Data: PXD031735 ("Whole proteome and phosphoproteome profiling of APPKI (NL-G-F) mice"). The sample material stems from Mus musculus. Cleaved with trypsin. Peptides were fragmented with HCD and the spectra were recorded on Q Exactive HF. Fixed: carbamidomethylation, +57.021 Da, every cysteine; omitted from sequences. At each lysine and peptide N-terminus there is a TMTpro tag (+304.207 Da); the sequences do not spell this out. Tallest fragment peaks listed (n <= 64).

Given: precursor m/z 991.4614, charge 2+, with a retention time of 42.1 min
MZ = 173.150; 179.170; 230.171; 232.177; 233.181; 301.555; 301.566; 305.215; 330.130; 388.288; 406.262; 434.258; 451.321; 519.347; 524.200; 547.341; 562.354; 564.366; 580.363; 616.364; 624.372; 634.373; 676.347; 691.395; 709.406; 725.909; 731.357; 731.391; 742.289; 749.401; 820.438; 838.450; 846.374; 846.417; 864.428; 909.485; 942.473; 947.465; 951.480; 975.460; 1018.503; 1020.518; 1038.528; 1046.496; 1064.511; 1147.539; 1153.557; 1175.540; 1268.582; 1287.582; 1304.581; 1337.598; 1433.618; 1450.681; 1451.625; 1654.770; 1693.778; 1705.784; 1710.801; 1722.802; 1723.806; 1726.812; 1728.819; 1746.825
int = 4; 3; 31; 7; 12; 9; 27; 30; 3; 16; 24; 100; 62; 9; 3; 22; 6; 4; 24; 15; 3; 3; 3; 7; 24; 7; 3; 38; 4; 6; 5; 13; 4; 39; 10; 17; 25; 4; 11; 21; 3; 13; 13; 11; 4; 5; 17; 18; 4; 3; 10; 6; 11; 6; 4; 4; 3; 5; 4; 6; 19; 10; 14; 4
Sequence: EIS[Phospho]DDEAEEEK
Reliability: 0.99
Chemical formula: C67[13C]14H131N14[15N]4O36P
Mass error: +1.0 ppm
Matched intensity: 69%
Backbone bonds with an ion: 10 of 10
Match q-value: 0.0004
Observed mass: 1980.908 Da
Residues the ladder does not order: none
Matched peaks:
434.258	b1
451.321	y1
846.417	b5-H3PO4
731.391	b4-H3PO4
305.215	tag ion
942.473	prec-H3PO4^2
580.363	y2
406.262	a1
709.406	y3
547.341	b2
975.460	b6-H3PO4
1175.540	b8-H3PO4
1153.557	y7
909.485	y5
616.364	b3-H3PO4
1038.528	y6
1020.518	y6-H2O
838.450	y4
1046.496	b7-H3PO4
1433.618	b10-H3PO4
1304.581	b9-H3PO4
519.347	a2
691.395	y3-H2O
1450.681	y10-H3PO4
1337.598	y9-H3PO4
562.354	y2-H2O
820.438	y4-H2O
1268.582	y8
330.130	internal EAE